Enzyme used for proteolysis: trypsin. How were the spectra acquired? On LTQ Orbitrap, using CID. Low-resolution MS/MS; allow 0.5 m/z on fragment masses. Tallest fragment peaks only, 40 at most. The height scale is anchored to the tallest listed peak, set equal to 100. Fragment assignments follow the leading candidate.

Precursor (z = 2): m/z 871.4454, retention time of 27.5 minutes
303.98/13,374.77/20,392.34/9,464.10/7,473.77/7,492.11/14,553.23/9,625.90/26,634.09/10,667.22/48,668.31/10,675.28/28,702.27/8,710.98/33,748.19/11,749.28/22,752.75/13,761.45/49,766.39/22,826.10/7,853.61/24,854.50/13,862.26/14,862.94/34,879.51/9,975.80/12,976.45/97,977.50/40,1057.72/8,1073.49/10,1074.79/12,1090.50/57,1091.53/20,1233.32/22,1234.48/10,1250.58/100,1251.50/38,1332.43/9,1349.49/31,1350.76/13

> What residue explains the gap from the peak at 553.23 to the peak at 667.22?
The gap is 113.99, which matches asparagine (N), residue mass 114.04.

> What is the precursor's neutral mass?
1740.876 Da, which is the difference m/z − 1.00728 multiplied by 2.

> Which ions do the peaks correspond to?
553.23 -> y4 | 667.22 -> y5 | 766.39 -> y6 | 879.51 -> y7 | 976.45 -> y8 | 1090.50 -> y9 | 1250.58 -> y10 | 625.90 -> y10++ | 1349.49 -> y11 | 675.28 -> y11++ | 710.98 -> y12++ | 761.45 -> y13++ | 492.11 -> b5 | 1073.49 -> y9-NH3 | 303.98 -> b3-H2O | 634.09 -> b6-H2O | 748.19 -> b7-H2O | 464.10 -> a5 | 749.28 -> b7-NH3 or y6-NH3 | 862.26 -> parent-H2O++ | 668.31 -> y5 M+1 | 977.50 -> y8 M+1 | 1091.53 -> y9 M+1 | 1251.50 -> y10 M+1

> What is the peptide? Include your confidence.
GYTAVC[+57.0215]NPIVNSYKR
Chance of being right: 99%

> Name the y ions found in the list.
y4, y5, y6, y7, y8, y9, y10, y11, y12 and y13.

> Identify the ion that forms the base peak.
The annotation at m/z 1250.58 is y10, which stands for the last 10 residues (CNPIVNSYKR), charge 1+.

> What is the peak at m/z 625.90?
m/z 625.90, ion y10++, the last 10 residues (CNPIVNSYKR), charge 2+.

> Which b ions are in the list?
b5.